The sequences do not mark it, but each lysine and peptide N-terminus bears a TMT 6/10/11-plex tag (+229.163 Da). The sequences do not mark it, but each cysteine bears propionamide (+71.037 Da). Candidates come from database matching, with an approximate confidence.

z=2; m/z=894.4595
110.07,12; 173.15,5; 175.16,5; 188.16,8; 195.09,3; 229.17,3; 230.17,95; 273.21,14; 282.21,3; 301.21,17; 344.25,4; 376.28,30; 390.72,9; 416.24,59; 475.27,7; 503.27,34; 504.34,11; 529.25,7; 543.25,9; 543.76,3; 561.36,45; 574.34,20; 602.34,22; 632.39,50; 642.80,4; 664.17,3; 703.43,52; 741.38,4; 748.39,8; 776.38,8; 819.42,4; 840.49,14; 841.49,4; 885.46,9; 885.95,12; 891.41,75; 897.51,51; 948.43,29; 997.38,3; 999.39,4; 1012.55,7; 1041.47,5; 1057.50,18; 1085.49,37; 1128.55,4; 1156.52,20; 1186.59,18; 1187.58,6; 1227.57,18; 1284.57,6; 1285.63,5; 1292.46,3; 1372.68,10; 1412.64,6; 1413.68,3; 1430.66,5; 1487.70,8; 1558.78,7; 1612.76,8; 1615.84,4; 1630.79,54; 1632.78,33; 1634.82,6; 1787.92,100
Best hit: ADSVCDGHAAGQK, confident
Mods: only the fixed ones
Elemental formula: C68[13C]8H124N20[15N]2O25S
Monoisotopic mass: 1786.9038 Da
Error: +0.4 ppm
Intensity explained: 82%
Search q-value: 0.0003
From protein: Breast carcinoma-amplified sequence 1 homolog (Bcas1, Q80YN3)
Order not shown by the fragments: none
Peak annotations:
110.07,12 "immonium H"; 173.15,5 "?"; 175.16,5 "?"; 188.16,8 "?"; 195.09,3 "int. GH"; 229.17,3 "?"; 230.17,95 "whole tag"; 273.21,14 "a1"; 282.21,3 "?"; 301.21,17 "b1"; 344.25,4 "?"; 376.28,30 "y1"; 390.72,9 "?"; 416.24,59 "b2"; 475.27,7 "a3"; 503.27,34 "b3"; 504.34,11 "y2"; 529.25,7 "?"; 543.25,9 "b8^2"; 543.76,3 "?"; 561.36,45 "y3"; 574.34,20 "a4"; 602.34,22 "b4"; 632.39,50 "y4"; 642.80,4 "b11^2"; 664.17,3 "?"; 703.43,52 "y5"; 741.38,4 "?"; 748.39,8 "a5"; 776.38,8 "b5"; 819.42,4 "?"; 840.49,14 "y6"; 841.49,4 "?"; 885.46,9 "p-H2O^2"; 885.95,12 "p-NH3^2"; 891.41,75 "b6"; 897.51,51 "y7"; 948.43,29 "b7"; 997.38,3 "?"; 999.39,4 "?"; 1012.55,7 "y8"; 1041.47,5 "?"; 1057.50,18 "a8"; 1085.49,37 "b8"; 1128.55,4 "?"; 1156.52,20 "b9"; 1186.59,18 "y9"; 1187.58,6 "?"; 1227.57,18 "b10"; 1284.57,6 "b11"; 1285.63,5 "?"; 1292.46,3 "?"; 1372.68,10 "y11"; 1412.64,6 "b12"; 1413.68,3 "?"; 1430.66,5 "?"; 1487.70,8 "y12"; 1558.78,7 "?"; 1612.76,8 "?"; 1615.84,4 "?"; 1630.79,54 "?"; 1632.78,33 "?"; 1634.82,6 "?"; 1787.92,100 "p"

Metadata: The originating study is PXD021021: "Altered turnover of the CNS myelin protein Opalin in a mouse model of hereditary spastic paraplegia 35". The sample originates from Mus musculus. The proteins had been digested by trypsin. Analysis was carried out on LTQ Orbitrap Velos. Fragments with a clear isotope pattern were recalculated as singly charged ions.